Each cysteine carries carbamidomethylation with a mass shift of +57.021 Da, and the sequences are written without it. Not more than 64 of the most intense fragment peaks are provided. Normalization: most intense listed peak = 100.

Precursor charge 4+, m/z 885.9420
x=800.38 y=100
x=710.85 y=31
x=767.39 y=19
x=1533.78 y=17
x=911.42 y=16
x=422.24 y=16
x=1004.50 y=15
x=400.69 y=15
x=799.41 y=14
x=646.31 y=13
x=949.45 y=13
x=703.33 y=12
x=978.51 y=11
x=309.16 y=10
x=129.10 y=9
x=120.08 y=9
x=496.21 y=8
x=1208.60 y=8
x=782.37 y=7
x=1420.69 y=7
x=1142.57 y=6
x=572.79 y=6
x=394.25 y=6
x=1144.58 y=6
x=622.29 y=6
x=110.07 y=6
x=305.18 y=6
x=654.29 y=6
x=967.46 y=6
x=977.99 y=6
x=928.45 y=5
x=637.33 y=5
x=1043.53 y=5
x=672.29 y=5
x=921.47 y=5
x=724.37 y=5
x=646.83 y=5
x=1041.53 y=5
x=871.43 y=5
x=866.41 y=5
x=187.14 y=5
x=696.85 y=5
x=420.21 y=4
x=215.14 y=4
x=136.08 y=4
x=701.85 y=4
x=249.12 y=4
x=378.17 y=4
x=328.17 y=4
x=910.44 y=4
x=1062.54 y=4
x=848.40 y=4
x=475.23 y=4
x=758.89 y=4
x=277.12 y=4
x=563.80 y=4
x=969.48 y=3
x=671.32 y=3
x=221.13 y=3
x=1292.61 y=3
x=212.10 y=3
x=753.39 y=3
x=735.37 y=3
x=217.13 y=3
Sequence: KLGEHAYPFTFEIPPN[+0.9840]LPCSVTLQPGPEDTGK - fairly confident
Calculated mass: 3539.7283 Da; Precursor error: +3.0 ppm; Matched intensity: 73%; Backbone bonds with an ion: 14 of 31; Protein's organism: Homo sapiens; Measured neutral mass: 3539.739 Da
Annotated peaks: 305.18 -> y3+ | 420.21 -> y4+ | 646.31 -> y6+ | 703.33 -> y7+ | 800.38 -> y8+ | 400.69 -> y8++ | 928.45 -> y9+ | 1041.53 -> y10+ | 1142.57 -> y11+ | 1004.50 -> y19++ | 799.41 -> b7+ | 1043.53 -> b9+ | 1144.58 -> b10+ | 572.79 -> b10++ | 1420.69 -> b12+ | 710.85 -> b12++ | 1533.78 -> b13+ | 767.39 -> b13++ | 978.51 -> b17++ | 129.10 -> y1-H2O+ | 910.44 -> y9-H2O+ | 911.42 -> y9-NH3+ | 563.80 -> b10-H2O++ | 637.33 -> b11-H2O++ | 701.85 -> b12-H2O++ | 758.89 -> b13-NH3++ | 187.14 -> internal TL-CO | 215.14 -> internal TL | 221.13 -> internal FT-CO | 249.12 -> internal FT | 277.12 -> internal FE | 378.17 -> internal TFE | 496.21 -> internal PGPED | 622.29 -> internal PFTFE | 735.37 -> internal PFTFEI | 110.07 -> immonium H | 120.08 -> immonium F | 136.08 -> immonium Y

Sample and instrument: Source species: Homo sapiens. Proteins were cut into peptides with trypsin. Fragmented using HCD.